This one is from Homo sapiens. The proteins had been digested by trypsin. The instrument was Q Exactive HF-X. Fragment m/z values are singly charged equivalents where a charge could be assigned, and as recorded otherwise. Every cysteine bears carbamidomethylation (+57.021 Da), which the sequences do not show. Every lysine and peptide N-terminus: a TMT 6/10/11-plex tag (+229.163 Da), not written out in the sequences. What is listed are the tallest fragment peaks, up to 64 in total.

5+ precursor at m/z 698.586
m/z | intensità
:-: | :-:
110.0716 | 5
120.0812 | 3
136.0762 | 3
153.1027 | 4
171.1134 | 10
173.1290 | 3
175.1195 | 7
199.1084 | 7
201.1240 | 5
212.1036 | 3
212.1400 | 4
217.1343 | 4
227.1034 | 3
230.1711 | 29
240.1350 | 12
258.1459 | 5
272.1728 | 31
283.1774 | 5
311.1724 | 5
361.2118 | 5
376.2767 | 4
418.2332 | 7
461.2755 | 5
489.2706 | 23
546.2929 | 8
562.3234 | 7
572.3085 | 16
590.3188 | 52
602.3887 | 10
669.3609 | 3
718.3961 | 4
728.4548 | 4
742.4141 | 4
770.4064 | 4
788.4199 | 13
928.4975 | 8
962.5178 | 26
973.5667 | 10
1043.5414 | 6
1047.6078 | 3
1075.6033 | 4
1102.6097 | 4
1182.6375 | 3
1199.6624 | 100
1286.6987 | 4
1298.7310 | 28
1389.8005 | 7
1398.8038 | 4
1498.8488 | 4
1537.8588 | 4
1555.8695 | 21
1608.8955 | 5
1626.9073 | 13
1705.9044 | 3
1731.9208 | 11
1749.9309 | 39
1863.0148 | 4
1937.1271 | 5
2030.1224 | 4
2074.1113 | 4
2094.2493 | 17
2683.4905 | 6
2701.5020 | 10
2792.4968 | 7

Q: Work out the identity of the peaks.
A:
y1	175.1195
y2	272.1728
y6	973.5667
y7	1102.6097
y8	1199.6624
y9	1298.7310
y11	1498.8488
y12	1555.8695
y13	1626.9073
y21	2701.5020
b1	361.2118
b2	418.2332
b3	489.2706
b4	590.3188
b6	788.4199
b9	1389.8005
b13	1749.9309
b14	1863.0148
y8-NH3	1182.6375
y12-H2O	1537.8588
y13-H2O	1608.8955
y21-H2O	2683.4905
b4-H2O	572.3085
b5-H2O	669.3609
b6-H2O	770.4064
b13-H2O	1731.9208
b17-H2O	2074.1113
a3	461.2755
a4	562.3234
internal TP-CO	171.1134
internal TV-CO	173.1290
internal TP	199.1084
internal TV	201.1240
internal PE	227.1034
internal GTV-H2O	240.1350
internal GTV	258.1459
internal PFK	602.3887
internal PETNKE	928.4975
imm(F)	120.0812
intact tag	230.1711

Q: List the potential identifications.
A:
1. MGATPTPFKSTGDIAGTVVPETNKEPR, probability 99%

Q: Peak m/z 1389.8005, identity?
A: Assignment for m/z 1389.8005: b9, i.e. the first 9 residues (MGATPTPFK), charge 1+.

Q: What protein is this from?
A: Tight junction protein 2 (TJP2, Q9UDY2), residues 452 to 478.

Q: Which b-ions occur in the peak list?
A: b1, b2, b3, b4, b6, b9, b13 and b14.